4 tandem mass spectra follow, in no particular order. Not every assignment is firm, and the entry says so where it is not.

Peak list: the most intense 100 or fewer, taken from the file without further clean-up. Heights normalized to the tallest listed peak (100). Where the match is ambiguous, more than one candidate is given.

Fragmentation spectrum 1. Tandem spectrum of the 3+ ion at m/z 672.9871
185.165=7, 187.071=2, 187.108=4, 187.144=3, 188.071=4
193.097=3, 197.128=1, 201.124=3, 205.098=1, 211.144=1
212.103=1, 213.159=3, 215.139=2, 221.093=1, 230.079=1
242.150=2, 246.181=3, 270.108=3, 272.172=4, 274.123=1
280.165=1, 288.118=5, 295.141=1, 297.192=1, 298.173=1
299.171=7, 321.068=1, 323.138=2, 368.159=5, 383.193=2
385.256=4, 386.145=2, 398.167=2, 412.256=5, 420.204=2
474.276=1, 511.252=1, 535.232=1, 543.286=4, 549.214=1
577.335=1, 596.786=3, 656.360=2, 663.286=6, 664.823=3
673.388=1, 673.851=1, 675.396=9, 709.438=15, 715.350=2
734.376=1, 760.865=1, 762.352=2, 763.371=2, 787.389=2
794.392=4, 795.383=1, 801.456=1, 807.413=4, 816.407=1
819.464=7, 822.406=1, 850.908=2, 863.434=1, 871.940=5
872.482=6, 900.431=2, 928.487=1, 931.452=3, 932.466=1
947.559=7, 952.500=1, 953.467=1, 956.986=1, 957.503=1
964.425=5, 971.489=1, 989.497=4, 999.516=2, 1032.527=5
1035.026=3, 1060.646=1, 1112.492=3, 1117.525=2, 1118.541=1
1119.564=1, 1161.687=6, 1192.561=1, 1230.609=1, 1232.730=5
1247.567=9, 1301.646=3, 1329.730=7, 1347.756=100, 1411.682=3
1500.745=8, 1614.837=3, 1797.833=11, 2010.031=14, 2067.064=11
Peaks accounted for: 663.286 is y(5), 964.425 is y(8), 368.159 is b(3), 807.413 is b(7), 596.786 is y(10)-H2O++, 193.097 is a(2), 420.204 is y(3), 762.352 is y(6), 323.138 is y(5)-H2O++, 535.232 is y(4), 816.407 is y(14)-H2O++, 1192.561 is y(10)-H2O, 221.093 is b(2)
ID: GYFIQPTVFSDVQDNMR
Reliability: 0.90
Modifications: none

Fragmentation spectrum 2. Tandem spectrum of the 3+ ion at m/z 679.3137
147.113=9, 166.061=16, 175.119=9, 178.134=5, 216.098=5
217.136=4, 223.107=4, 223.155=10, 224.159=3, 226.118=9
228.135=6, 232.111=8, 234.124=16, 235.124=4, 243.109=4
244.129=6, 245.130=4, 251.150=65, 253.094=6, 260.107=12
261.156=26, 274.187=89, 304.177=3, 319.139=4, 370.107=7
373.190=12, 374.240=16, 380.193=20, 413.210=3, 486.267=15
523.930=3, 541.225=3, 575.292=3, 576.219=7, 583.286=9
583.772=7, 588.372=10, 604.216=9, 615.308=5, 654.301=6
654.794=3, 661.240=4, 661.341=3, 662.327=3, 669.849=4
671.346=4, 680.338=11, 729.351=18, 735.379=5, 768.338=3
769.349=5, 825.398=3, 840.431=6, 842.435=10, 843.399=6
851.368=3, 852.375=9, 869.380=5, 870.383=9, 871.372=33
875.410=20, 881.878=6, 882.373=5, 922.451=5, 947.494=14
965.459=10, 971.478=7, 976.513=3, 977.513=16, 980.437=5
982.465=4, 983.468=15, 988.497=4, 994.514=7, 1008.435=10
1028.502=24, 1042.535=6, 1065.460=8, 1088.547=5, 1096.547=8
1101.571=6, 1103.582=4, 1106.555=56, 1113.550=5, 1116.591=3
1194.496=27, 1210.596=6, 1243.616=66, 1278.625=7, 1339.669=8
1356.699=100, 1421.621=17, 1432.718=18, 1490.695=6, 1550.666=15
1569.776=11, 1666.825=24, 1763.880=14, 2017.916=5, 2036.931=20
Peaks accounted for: 274.187 is y(2), 1421.621 is b(12), 486.267 is y(4), 1550.666 is b(13), 175.119 is y(1), 881.878 is b(15)++, 882.373 is b(15)++ 13C, 615.308 is y(5), 235.124 is y(4)-NH3++
ID: QESC(+57.02)KSEVEKTDEPDVR
Reliability: 0.75

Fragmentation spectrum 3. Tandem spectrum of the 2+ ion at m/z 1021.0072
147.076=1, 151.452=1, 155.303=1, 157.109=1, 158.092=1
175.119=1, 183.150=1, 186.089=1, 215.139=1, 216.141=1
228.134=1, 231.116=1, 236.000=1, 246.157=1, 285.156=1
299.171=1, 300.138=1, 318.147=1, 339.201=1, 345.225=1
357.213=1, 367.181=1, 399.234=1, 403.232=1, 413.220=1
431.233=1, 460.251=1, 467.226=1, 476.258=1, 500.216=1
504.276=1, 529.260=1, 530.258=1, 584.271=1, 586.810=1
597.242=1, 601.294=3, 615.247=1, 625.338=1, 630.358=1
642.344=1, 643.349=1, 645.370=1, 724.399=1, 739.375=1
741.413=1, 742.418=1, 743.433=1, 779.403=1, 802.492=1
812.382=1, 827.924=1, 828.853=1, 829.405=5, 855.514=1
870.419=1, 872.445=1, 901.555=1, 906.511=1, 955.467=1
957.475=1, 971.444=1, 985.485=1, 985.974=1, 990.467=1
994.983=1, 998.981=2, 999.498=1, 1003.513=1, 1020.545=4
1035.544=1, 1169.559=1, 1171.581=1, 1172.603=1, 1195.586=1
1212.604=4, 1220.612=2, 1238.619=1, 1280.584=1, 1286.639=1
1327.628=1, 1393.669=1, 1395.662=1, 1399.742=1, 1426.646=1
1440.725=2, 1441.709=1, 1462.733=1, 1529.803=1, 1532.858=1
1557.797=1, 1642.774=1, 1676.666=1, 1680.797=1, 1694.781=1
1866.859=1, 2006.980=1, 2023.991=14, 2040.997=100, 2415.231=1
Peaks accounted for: 2040.997 is precursor, 829.405 is b(7), 1212.604 is y(10), 601.294 is b(5), 1440.725 is y(12), 175.119 is y(1), 399.234 is b(3), 1642.774 is y(14), 1195.586 is y(10)-NH3, 158.092 is y(1)-NH3, 157.109 is y(1)-H2O, 870.419 is y(7), 1327.628 is y(11), 812.382 is b(7)-NH3, 584.271 is b(5)-NH3, 246.157 is y(2)
ID: RLESDLDQLTYQMTTAR
Reliability: 0.60

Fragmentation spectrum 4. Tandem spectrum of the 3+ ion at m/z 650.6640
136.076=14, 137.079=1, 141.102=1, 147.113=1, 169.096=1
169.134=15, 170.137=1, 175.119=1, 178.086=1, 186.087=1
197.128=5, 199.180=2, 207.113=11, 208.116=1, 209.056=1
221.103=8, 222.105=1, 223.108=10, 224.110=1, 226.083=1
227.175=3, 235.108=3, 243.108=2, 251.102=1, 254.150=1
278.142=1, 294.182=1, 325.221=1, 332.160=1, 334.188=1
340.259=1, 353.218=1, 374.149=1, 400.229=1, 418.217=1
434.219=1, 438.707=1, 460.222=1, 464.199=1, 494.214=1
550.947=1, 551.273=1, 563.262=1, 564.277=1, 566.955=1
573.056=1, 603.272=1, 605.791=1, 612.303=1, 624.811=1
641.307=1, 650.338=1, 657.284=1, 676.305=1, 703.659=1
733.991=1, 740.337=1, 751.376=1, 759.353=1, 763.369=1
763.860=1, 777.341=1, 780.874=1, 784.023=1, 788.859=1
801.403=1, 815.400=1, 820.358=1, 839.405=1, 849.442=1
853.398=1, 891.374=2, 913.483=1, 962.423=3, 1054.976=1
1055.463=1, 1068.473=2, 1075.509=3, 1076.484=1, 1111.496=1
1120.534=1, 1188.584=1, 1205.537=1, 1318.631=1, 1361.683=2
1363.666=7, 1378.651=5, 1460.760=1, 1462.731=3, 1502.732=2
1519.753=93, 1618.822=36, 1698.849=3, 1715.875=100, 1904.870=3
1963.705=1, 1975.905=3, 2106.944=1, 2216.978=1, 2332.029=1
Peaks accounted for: 1715.875 is y(15), 1519.753 is y(13), 1618.822 is y(14), 169.134 is int PV-CO, 136.076 is immonium Y, 207.113 is a(2), 1363.666 is y(11), 197.128 is int PV, 1462.731 is y(12), 235.108 is b(2), 1698.849 is y(15)-NH3, 1502.732 is y(13)-NH3, 612.303 is y(5), 1120.534 is y(9), 170.137 is int PV-CO 13C, 175.119 is y(1), 208.116 is a(2) 13C, 254.150 is int PVG, 137.079 is immonium Y 13C, 332.160 is b(3), 751.376 is y(13)-H2O++, 849.442 is y(15)-H2O++, 801.403 is y(14)-NH3++, 438.707 is y(7)++, 418.217 is y(3), 353.218 is int PVGV, 278.142 is y(4)++, 400.229 is int GVSR
ID: AYPVGVSRPFTYGHWGR
Reliability: 0.99
Modifications: none

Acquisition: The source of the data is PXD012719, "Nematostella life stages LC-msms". Sample: Nematostella vectensis. The proteins were cleaved with trypsin. Instrument used: Q Exactive. Peaks come from MaxQuant's processed lists, in which most multiply charged fragments are given as 1+.